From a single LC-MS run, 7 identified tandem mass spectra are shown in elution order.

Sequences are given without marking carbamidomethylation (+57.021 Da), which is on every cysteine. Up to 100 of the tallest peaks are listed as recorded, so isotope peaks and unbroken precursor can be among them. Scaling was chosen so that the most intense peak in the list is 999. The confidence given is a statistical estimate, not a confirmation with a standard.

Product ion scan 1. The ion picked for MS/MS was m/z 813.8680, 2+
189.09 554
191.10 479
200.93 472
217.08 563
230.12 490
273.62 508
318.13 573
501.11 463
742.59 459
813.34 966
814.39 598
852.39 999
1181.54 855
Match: SETQTDINNYEQGK
Confidence in the match: probable
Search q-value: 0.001
Observed mass: 1625.721 Da
Peak annotations: 189.09 a2, 217.08 b2, 230.12 int. TQ, 318.13 b3, 852.39 y7, 1181.54 y10

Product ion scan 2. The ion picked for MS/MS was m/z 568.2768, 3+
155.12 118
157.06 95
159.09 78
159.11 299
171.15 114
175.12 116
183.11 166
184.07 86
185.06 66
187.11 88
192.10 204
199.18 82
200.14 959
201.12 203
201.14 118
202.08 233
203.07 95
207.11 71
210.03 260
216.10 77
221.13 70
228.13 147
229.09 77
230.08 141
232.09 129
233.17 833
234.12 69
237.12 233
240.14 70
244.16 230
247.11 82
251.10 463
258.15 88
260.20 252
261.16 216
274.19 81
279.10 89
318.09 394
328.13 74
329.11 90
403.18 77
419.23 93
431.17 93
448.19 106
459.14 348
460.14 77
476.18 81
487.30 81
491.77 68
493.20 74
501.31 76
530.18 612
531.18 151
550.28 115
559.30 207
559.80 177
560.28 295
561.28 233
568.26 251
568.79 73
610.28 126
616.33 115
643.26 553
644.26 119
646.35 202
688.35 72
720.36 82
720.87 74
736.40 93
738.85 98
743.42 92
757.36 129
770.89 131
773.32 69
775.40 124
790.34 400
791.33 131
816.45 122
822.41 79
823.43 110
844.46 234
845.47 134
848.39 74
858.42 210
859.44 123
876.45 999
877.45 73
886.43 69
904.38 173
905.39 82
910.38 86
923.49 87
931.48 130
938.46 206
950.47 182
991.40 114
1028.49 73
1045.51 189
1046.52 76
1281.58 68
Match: NISDDINDSIDEKPK
Confidence in the match: probable
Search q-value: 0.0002
Observed mass: 1701.809 Da
Peak annotations: 200.14 a2, 201.14 a2 isotope, 228.13 b2, 244.16 y2, 501.31 y4, 616.33 y5, 816.45 y7, 931.48 y8, 1028.49 y9-NH3, 1045.51 y9, 1046.52 y9 isotope
Apparently also in the isolation window: FITENLNASK, 2+, precursor 568.80. Ions: 261.16 b2, 419.23 y4, 646.35 y6, 775.40 y7, 876.45 y8

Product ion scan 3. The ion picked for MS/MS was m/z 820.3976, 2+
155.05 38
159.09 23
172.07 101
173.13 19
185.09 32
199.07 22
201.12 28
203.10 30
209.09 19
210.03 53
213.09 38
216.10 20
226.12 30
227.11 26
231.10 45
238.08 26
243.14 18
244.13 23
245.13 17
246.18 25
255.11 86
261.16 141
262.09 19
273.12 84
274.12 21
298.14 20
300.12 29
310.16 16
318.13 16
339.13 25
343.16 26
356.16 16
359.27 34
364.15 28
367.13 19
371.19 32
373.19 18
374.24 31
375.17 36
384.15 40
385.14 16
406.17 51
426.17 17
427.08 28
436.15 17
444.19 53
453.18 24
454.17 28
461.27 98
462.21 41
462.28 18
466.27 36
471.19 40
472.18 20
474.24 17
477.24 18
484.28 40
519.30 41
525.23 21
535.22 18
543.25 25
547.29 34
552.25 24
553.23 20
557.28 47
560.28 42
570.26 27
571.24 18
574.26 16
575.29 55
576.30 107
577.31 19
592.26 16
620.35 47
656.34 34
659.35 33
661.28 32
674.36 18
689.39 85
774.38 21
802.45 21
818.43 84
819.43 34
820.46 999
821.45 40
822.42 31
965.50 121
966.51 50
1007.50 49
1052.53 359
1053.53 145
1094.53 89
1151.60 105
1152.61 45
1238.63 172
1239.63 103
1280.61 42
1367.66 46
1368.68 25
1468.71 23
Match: GNTESVSFEIDSINK
Confidence in the match: secure
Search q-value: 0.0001
Observed mass: 1638.781 Da
Peak annotations: 155.05 b2-NH3, 172.07 b2, 173.13 int. SI-CO, 201.12 int. SI, 203.10 int. TE-CO, 213.09 int. TE-H2O, 216.10 int. NT, 231.10 int. TE, 244.13 y2-NH3, 245.13 a3, 255.11 b3-H2O, 261.16 y2, 273.12 b3, 274.12 b3 isotope, 318.13 int. TES, 364.15 int. SFE, 374.24 y3, 384.15 b4-H2O, 461.27 y4, 462.28 y4 isotope, 471.19 b5-H2O, 477.24 int. SFEI, 570.26 b6-H2O, 571.24 b6-NH3, 576.30 y5, 689.39 y6, 818.43 y7, 819.43 y7 isotope, 965.50 y8, 966.51 y8 isotope, 1052.53 y9, 1053.53 y9 isotope, 1151.60 y10, 1152.61 y10 isotope, 1238.63 y11, 1239.63 y11 isotope, 1468.71 y13

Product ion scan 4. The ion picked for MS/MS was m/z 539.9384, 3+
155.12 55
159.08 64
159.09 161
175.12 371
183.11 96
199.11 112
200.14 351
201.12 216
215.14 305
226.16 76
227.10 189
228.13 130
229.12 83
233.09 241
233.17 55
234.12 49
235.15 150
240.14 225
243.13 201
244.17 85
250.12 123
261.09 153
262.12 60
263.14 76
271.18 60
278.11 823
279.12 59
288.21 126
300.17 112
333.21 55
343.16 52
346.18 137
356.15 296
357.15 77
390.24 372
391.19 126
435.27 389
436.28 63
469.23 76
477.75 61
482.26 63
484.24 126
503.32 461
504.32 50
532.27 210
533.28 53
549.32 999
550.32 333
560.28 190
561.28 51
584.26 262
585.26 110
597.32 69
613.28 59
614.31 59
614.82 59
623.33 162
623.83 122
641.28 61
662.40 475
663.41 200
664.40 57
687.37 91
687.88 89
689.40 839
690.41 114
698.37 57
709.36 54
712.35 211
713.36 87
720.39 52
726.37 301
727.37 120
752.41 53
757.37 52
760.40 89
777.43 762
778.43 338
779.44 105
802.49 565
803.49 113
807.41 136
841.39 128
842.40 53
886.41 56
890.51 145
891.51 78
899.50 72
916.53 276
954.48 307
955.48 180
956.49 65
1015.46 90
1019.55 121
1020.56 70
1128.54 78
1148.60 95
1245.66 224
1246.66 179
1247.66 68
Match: NLYVLEEMNDHIK
Confidence in the match: probable
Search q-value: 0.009
Observed mass: 1616.793 Da
Peak annotations: 200.14 a2, 228.13 b2, 391.19 b3, 614.31 y10++, 757.37 y6, 886.41 y7, 1015.46 y8, 1128.54 y9
Apparently also in the isolation window: IEKPEEIDINFIR, 3+, precursor 539.30. Ions: 175.12 y1, 243.13 b2, 288.21 y2, 435.27 y3, 549.32 y4, 597.32 b5, 662.40 y5, 726.37 b6, 777.43 y6, 890.51 y7, 954.48 b8, 1019.55 y8, 1148.60 y9, 1245.66 y10

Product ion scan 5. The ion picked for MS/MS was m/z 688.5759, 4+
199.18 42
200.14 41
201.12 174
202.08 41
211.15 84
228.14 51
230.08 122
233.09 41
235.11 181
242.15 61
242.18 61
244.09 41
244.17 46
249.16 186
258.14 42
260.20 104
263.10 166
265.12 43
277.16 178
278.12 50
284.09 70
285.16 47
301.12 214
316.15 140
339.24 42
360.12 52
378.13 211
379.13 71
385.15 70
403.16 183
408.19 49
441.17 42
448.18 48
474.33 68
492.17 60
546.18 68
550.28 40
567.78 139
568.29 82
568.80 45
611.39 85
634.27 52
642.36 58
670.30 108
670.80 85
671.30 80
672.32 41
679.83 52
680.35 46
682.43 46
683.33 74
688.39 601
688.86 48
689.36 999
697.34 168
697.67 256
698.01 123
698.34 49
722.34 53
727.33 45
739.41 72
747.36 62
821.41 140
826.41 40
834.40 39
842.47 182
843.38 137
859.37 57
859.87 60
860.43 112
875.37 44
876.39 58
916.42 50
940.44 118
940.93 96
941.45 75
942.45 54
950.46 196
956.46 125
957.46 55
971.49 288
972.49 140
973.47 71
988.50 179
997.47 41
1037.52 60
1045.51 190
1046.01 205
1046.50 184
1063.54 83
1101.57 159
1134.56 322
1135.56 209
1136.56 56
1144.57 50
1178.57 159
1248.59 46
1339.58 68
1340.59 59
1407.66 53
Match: ANDFDVPLKDNDCIYECAHTILK
Confidence in the match: secure
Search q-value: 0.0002
Observed mass: 2750.274 Da
Peak annotations: 242.18 y2-H2O, 260.20 y2, 284.09 b3-NH3, 301.12 b3, 339.24 int. PLK, 378.13 int. DFD, 379.13 int. DFD isotope, 448.18 b4, 474.33 y4, 492.17 int. NDFD, 546.18 b5-NH3, 567.78 y9++, 611.39 y5, 682.43 y6, 683.33 int. PLKDND, 697.34 y17+++, 697.67 y17+++ isotope, 698.01 y17+++ 2nd isotope, 698.34 y17+++ 3rd isotope, 842.47 y7, 876.39 y14++, 940.44 y15++, 940.93 y15++ isotope, 971.49 y8, 972.49 y8 isotope, 1045.51 y17++, 1046.01 y17++ isotope, 1046.50 y17++ 2nd isotope, 1134.56 y9, 1135.56 y9 isotope, 1136.56 y9 2nd isotope, 1407.66 y11

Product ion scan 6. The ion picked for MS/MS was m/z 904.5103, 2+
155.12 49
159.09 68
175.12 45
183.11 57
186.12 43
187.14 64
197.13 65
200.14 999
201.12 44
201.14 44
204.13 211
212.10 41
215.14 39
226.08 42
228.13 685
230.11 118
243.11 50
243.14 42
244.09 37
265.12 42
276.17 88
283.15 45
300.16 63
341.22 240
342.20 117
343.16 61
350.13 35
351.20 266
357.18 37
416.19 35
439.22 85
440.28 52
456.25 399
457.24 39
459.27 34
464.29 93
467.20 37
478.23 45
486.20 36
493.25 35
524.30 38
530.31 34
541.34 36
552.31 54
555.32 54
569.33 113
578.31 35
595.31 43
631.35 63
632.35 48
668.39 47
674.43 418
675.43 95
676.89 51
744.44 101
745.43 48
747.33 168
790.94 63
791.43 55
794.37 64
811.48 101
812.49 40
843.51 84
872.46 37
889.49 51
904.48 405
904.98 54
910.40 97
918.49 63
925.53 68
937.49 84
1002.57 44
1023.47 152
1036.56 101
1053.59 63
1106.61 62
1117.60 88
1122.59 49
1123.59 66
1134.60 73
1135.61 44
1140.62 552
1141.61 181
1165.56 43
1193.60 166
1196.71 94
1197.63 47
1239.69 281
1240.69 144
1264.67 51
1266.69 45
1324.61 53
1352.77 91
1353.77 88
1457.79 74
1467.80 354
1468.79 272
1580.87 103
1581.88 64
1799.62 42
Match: NLIDLVSQNHPLLFGK
Confidence in the match: secure
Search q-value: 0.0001
Observed mass: 1807.006 Da
Peak annotations: 186.12 y2-H2O, 200.14 a2, 201.14 a2 isotope, 204.13 y2, 228.13 b2, 243.11 int. QN, 341.22 b3, 342.20 int. LID, 351.20 y3, 439.22 b4-NH3, 456.25 b4, 464.29 y4, 467.20 int. SQNH, 552.31 b5-NH3, 569.33 b5, 668.39 b6, 674.43 y6, 675.43 y6 isotope, 676.89 y12++, 790.94 y14++, 811.48 y7, 812.49 y7 isotope, 925.53 y8, 1036.56 y9-NH3, 1053.59 y9, 1123.59 y10-NH3, 1134.60 b10, 1140.62 y10, 1239.69 y11, 1240.69 y11 isotope, 1352.77 y12, 1353.77 y12 isotope, 1467.80 y13, 1468.79 y13 isotope, 1580.87 y14, 1581.88 y14 isotope

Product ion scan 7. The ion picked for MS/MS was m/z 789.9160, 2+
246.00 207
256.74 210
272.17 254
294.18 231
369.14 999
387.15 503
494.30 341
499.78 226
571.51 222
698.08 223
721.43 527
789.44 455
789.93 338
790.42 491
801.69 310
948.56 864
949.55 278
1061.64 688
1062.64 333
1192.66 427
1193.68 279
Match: EEQMLNILNSLFK
Confidence in the match: secure
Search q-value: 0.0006
Observed mass: 1577.817 Da
Peak annotations: 294.18 y2, 369.14 b3-H2O, 387.15 b3, 494.30 y4, 721.43 y6, 948.56 y8, 949.55 y8 isotope, 1061.64 y9, 1062.64 y9 isotope, 1192.66 y10, 1193.68 y10 isotope

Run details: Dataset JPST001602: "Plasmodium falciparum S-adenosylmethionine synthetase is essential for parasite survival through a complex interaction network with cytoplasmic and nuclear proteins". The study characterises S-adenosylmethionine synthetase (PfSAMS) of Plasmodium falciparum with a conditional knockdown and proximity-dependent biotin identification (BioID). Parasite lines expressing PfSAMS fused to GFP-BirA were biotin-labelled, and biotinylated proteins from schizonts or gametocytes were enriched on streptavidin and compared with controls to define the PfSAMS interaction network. Sample details: organism: Plasmodium falciparum; strain: NF54; extract: streptavidin pull-down of biotinylated proteins; method: nanoLC-MS/MS Orbitrap Exploris 480 DDA positive mode. Cleavage enzyme: trypsin. Note that fragmentation was by HCD.